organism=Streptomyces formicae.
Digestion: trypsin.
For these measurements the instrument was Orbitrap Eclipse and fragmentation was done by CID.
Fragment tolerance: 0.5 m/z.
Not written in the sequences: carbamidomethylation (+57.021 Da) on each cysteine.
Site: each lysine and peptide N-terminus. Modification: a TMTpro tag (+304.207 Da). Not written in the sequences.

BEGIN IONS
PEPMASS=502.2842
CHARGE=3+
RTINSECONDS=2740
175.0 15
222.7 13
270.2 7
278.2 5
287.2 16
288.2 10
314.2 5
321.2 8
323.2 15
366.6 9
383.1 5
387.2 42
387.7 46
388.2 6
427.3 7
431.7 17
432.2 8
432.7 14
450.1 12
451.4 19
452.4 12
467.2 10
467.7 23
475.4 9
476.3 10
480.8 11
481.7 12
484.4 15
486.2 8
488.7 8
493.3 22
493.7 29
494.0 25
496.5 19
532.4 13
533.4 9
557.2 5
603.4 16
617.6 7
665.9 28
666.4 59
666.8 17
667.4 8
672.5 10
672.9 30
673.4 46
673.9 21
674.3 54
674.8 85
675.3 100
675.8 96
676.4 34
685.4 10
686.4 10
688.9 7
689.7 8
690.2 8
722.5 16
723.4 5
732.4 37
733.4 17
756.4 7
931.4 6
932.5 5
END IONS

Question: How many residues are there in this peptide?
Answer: It has 11 residues.

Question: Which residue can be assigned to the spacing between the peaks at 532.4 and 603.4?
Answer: A difference of 71.0 is observed; it matches alanine (A), residue mass 71.0.

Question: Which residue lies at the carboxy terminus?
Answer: Arginine (R).

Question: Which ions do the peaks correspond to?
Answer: 175.0 is y1; 222.7 is y3(2+); 287.2 is y4(2+); 387.7 is y6(2+); 475.4 is b2; 532.4 is b3; 603.4 is b4; 732.4 is b5; 366.6 is b5(2+); 467.2 is b7(2+); 665.9 is b10(2+); 314.2 is y2-NH3; 427.3 is y3-NH3; 756.4 is y6-NH3; 496.5 is parent-H2O(3+); 733.4 is b5 isotope

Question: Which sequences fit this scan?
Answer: VAGAEAEELRR, 99%

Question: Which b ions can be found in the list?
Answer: b2, b3, b4, b5, b7 and b10.